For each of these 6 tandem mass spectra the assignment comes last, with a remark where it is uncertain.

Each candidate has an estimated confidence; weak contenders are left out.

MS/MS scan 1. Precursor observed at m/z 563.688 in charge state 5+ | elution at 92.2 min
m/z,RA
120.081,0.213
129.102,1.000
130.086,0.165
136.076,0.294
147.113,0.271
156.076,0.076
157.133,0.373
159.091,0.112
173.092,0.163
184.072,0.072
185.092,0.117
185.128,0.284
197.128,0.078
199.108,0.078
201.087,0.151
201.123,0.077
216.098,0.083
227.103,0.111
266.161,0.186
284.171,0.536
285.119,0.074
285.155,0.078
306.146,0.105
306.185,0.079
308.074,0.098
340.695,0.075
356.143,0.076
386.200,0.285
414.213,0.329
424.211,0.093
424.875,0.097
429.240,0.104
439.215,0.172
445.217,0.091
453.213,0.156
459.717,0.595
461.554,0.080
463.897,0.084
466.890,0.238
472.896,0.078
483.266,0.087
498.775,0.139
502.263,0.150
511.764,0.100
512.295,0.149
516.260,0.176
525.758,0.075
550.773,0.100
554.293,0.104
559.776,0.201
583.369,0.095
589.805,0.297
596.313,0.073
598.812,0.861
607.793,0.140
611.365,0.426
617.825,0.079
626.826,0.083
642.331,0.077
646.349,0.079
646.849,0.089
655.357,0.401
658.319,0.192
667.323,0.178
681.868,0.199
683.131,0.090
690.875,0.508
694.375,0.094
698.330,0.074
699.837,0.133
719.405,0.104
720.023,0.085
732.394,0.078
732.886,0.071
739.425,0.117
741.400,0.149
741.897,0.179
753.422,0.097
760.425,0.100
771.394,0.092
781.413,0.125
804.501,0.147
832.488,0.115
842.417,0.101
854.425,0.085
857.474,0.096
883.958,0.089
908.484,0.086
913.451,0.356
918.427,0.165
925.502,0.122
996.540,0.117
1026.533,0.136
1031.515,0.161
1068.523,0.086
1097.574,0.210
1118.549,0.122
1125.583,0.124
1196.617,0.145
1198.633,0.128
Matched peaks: 147.113 [y(1) +K]; 284.171 [y(2) +H]; 739.425 [y(6)]; 925.502 [y(7) +W]; 996.540 [y(8) +A]; 498.775 [y(8)^2]; 1125.583 [y(9) +E]; 1196.617 [y(10) +A]; 598.812 [y(10)^2]; 655.357 [y(11)^2 +I]; 690.875 [y(12)^2 +A]; 741.400 [y(13)^2 +T]; 285.155 [b(2) +(cam)-VQ]; 512.295 [b(4) +RA]; 611.365 [b(5) +V]; 306.185 [b(5)^2]; 771.394 [b(6) +C(cam)]; 386.200 [b(6)^2]; 918.427 [b(7) +M(ox)]; 459.717 [b(7)^2]; 1031.515 [b(8) +L]; 516.260 [b(8)^2]; 1118.549 [b(9) +S]; 559.776 [b(9)^2]; 667.323 [b(11)^2 +NT]; 130.086 [y(1)-17]; 266.161 [y(2)-18]; 908.484 [y(7)-17]; 554.293 [y(9)-18^2]; 589.805 [y(10)-18^2]; 646.349 [y(11)-18^2]; 646.849 [y(11)-17^2]; 681.868 [y(12)-18^2]; 732.394 [y(13)-18^2]; 732.886 [y(13)-17^2]; 550.773 [b(9)-18^2]; 607.793 [b(10)-18^2]; 658.319 [b(11)-18^2]; 129.102 [a(1)]; 583.369 [a(5)]; 157.133 [int(AI-28)]; 173.092 [int(TA)]; 185.128 [int(AI)]; 201.087 [int(AE)]; 201.123 [int(LS)]; 216.098 [int(NT)]; 308.074 [int(C(cam)M(ox))]; 159.091 [immonium W]; 741.897 [y(13)^2 iso1]
Assignment: (cam)-VQRAVC(cam)M(ox)LSNTTAIAEAWARLDHK
Assignment confidence: moderate

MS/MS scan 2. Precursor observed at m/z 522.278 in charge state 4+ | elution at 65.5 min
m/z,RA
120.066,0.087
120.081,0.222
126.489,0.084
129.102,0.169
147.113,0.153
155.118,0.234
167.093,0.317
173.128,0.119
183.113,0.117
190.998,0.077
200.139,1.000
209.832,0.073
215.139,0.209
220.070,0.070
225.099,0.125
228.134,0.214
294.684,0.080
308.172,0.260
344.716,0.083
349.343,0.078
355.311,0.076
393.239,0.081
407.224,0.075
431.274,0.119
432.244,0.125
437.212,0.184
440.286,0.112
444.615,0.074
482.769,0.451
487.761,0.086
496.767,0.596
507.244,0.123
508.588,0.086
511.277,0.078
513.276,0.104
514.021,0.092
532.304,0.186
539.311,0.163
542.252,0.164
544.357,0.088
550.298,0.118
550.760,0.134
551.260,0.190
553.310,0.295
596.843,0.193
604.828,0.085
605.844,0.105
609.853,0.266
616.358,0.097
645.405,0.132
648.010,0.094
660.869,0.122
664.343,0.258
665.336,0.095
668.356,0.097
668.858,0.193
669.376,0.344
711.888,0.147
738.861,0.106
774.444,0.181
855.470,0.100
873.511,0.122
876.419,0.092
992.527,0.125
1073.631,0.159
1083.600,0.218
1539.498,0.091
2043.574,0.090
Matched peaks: 147.113 [y(1) +K]; 431.274 [y(3) +RQ]; 544.357 [y(4) +L]; 645.405 [y(5) +T]; 774.444 [y(6) +E]; 873.511 [y(7) +V]; 1073.631 [y(9) +SI]; 605.844 [y(10)^2 +H]; 711.888 [y(12)^2 +PD]; 308.172 [b(2) +H(cam)L]; 437.212 [b(3) +E]; 550.298 [b(4) +I]; 664.343 [b(5) +N]; 876.419 [b(7) +PD]; 507.244 [b(8)^2 +H]; 550.760 [b(9)^2 +S]; 129.102 [y(1)-18]; 596.843 [y(10)-18^2]; 167.093 [a(1)]
Assignment: H(cam)LEINPDHSIVETLRQK
Assignment confidence: very weak
Runners-up: (cam)-HLEINPDHSIVETLRQK [very weak]

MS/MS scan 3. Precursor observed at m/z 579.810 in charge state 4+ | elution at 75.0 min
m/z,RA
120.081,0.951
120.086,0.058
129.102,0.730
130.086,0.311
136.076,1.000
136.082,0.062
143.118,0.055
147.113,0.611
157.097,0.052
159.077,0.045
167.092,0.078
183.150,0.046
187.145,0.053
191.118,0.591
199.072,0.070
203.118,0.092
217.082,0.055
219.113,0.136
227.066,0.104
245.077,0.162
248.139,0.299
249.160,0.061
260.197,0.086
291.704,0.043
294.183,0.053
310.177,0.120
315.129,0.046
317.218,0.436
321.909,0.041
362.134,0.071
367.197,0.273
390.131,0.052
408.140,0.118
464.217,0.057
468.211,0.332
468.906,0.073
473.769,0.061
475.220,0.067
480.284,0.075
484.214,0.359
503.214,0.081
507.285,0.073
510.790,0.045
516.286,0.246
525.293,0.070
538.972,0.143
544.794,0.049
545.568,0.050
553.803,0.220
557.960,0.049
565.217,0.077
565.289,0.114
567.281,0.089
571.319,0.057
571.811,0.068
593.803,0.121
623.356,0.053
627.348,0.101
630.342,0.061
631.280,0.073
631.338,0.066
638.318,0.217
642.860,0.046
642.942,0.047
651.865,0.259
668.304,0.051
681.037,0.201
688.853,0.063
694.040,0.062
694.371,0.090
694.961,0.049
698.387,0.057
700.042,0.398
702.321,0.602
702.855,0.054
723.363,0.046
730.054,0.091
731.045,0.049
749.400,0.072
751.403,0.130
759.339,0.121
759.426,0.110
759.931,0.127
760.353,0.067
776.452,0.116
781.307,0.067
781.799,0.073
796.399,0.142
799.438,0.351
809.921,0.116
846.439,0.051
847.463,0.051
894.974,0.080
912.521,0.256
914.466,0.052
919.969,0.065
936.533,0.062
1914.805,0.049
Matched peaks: 147.113 [y(1) +K]; 310.177 [y(2) +Y]; 367.197 [y(3) +G]; 480.284 [y(4) +I]; 627.348 [y(5) +F]; 698.387 [y(6) +A]; 799.438 [y(7) +T]; 912.521 [y(8) +L]; 553.803 [y(9)^2 +H(cam)]; 651.865 [y(11)^2 +PV]; 759.426 [y(13)^2 +SK]; 538.972 [y(14)^3 +P]; 700.042 [y(18)^3]; 219.113 [b(2) +AF]; 702.321 [b(6)]; 702.855 [b(12)^2]; 468.906 [b(12)^3]; 809.921 [b(14)^2 +LT]; 129.102 [y(1)-18]; 130.086 [y(1)-17]; 544.794 [y(9)-18^2]; 642.860 [y(11)-18^2]; 914.466 [y(16)-17^2]; 191.118 [a(2)]; 484.214 [int(PRDD)]; 668.304 [int(PRDDPS)]; 120.081 [immonium F]; 136.076 [immonium Y]; 759.931 [y(13)^2 iso1]
Assignment: AFPRDDPSKPVH(cam)LTAFIGYK
Assignment confidence: moderate

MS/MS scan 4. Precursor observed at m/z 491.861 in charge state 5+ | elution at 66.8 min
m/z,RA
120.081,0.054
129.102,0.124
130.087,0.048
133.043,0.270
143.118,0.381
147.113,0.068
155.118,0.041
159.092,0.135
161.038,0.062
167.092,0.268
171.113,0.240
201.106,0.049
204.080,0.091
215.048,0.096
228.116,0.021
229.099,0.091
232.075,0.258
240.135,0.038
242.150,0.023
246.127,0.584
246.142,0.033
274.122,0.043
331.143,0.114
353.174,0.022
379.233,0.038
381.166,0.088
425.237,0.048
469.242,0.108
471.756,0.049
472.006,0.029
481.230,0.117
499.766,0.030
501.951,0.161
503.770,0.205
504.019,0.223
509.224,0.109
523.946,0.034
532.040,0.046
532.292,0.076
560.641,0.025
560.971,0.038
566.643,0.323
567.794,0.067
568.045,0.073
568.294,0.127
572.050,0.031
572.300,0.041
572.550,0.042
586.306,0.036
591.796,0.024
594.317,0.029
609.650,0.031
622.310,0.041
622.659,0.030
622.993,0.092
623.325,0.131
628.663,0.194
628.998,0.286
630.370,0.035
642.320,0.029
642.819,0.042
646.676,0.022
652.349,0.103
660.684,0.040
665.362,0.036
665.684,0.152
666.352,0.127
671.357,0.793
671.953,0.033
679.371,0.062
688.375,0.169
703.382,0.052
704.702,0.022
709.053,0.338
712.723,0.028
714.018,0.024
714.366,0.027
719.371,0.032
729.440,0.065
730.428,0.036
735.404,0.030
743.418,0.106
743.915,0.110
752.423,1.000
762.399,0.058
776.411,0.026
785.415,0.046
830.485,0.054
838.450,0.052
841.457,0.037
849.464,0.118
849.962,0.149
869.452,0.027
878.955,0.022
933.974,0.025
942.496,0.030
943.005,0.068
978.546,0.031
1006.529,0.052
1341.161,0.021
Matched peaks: 147.113 [y(1) +K]; 630.370 [y(6)]; 729.440 [y(7) +V]; 830.485 [y(8) +T]; 752.423 [y(14)^2]; 501.951 [y(14)^3]; 849.464 [y(15)^2 +H(cam)]; 566.643 [y(15)^3]; 942.496 [y(16)^2 +W]; 652.349 [y(17)^3 +A]; 1006.529 [y(18)^2 +G]; 671.357 [y(18)^3]; 709.053 [y(19)^3 +I]; 762.399 [y(20)^3 +C(cam)]; 171.113 [b(2) +VA]; 331.143 [b(3) +C(cam)]; 129.102 [y(1)-18]; 130.087 [y(1)-17]; 743.418 [y(14)-18^2]; 743.915 [y(14)-17^2]; 143.118 [a(2)]; 204.080 [int(AC(cam)-28)]; 232.075 [int(AC(cam))]; 242.150 [int(IGA)]; 246.127 [int(C(cam)I-28)]; 274.122 [int(C(cam)I)]; 353.174 [int(WH(cam)-28)]; 381.166 [int(WH(cam))]; 509.224 [int(GAWH(cam))]; 120.081 [immonium F]; 133.043 [immonium C(cam)]; 159.092 [immonium W]; 849.962 [y(15)^2 iso1]
Assignment: VAC(cam)IGAWH(cam)PSRVSFTVARAGQK
Assignment confidence: strong
Chemical formula: C108H171N35O29S
Matched intensity: 59%
Organism: Trichoplusia ni

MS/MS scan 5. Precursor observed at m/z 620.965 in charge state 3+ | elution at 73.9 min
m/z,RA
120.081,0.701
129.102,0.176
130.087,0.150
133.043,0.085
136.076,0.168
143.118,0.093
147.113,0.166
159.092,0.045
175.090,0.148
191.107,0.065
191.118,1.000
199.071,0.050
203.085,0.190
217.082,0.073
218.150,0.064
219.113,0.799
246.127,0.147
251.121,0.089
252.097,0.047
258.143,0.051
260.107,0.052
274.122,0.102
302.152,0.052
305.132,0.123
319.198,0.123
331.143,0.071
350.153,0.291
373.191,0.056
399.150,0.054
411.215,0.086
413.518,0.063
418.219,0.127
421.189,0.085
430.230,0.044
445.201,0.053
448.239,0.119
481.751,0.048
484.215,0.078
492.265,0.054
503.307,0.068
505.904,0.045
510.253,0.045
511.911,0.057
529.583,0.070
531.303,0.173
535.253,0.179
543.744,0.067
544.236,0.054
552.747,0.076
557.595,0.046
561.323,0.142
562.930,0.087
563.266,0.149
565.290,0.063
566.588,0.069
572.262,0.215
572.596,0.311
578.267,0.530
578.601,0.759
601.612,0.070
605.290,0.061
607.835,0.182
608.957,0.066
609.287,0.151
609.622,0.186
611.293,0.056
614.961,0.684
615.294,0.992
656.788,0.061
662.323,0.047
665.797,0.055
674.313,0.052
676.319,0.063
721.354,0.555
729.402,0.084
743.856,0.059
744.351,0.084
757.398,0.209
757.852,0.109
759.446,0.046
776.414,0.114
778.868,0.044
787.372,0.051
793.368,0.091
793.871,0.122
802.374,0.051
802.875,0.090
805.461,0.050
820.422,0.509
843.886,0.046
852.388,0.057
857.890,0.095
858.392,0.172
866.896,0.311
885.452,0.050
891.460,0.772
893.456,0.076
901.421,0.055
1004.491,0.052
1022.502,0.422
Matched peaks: 147.113 [y(1) +K]; 510.253 [y(4) +YAE]; 445.201 [y(7)^2 +VE(ca)L]; 552.747 [y(9)^2 +QS]; 665.797 [y(11)^2 +PE]; 418.219 [b(3) +RFN]; 531.303 [b(4) +I]; 757.398 [b(6) +PE]; 885.452 [b(7) +Q]; 676.319 [b(11)^2]; 757.852 [b(12)^2 +Y]; 793.368 [b(13)^2 +A]; 857.890 [b(14)^2 +E]; 129.102 [y(1)-18]; 130.087 [y(1)-17]; 258.143 [y(2)-18]; 543.744 [y(9)-18^2]; 544.236 [y(9)-17^2]; 656.788 [y(11)-18^2]; 843.886 [y(14)-18^2]; 503.307 [a(4)]; 729.402 [a(6)]; 614.961 [parent-18^3]; 615.294 [parent-17^3]; 120.081 [immonium F]; 136.076 [immonium Y]; 793.871 [b(13)^2 iso1]; 858.392 [b(14)^2 iso1]
Assignment: RFNIPEQSVELYAEK + a calcium ion in place of two protons (+37.947 Da) (site open)
Assignment confidence: moderate

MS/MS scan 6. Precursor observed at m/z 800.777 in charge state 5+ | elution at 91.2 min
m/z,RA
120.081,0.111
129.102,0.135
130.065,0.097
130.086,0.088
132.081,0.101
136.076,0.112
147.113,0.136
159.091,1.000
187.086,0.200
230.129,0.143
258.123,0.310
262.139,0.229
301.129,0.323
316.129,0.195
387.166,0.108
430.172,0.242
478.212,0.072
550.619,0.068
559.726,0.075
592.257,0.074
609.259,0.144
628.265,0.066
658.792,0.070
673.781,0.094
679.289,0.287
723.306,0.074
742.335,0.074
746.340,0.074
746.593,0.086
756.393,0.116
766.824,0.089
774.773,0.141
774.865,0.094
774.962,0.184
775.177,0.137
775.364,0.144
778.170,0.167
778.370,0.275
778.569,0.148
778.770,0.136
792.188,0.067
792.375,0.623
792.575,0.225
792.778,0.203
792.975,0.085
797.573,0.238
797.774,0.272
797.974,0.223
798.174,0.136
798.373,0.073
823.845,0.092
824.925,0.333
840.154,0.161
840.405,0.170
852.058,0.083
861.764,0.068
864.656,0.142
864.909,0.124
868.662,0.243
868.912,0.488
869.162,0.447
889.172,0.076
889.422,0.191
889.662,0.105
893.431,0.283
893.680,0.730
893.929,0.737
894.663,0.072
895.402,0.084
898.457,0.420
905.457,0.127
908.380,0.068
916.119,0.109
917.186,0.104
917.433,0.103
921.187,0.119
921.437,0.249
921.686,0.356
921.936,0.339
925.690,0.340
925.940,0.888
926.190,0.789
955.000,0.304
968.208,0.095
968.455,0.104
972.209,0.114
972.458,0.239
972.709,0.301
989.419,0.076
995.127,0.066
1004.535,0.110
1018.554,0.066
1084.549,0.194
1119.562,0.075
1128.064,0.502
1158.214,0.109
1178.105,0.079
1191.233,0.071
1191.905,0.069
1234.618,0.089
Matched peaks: 147.113 [y(1) +K]; 262.139 [y(2) +D]; 478.212 [y(4) +SE]; 592.257 [y(5) +N]; 679.289 [y(6) +S]; 792.375 [y(7) +L]; 905.457 [y(8) +I]; 756.393 [y(13)^2]; 824.925 [y(14)^2 +H]; 898.457 [y(15)^2 +F]; 955.000 [y(16)^2 +L]; 1004.535 [y(17)^2 +V]; 1084.549 [y(18)^2 +C(cam)]; 1128.064 [y(19)^2 +S]; 1234.618 [y(21)^2 +NV]; 301.129 [b(2) +(carb)-AW]; 430.172 [b(3) +E]; 628.265 [b(10)^2]; 766.824 [b(12)^2 +YN]; 823.845 [b(13)^2 +N]; 129.102 [y(1)-18]; 130.086 [y(1)-17]; 1119.562 [y(19)-17^2]; 908.380 [b(15)-17^2]; 120.081 [immonium F]; 136.076 [immonium Y]; 159.091 [immonium W]
Assignment: (carb)-AWEVDTC(cam)RGHYNNVSC(cam)VLFHARHELILSNSEDK
Assignment confidence: moderate

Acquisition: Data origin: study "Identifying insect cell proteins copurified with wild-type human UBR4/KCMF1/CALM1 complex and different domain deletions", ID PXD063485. The origin of the sample is Trichoplusia ni. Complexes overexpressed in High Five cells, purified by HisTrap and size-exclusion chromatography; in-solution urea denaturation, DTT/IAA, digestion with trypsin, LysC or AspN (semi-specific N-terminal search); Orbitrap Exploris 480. Conditions of this sample: strain: High Five cells; material: purified recombinant human UBR4/KCMF1/CALM1 complex with copurified insect proteins; extract: HisTrap affinity and size-exclusion purification. The protease used was trypsin. Instrument: Orbitrap Exploris 480 (fragmentation by HCD).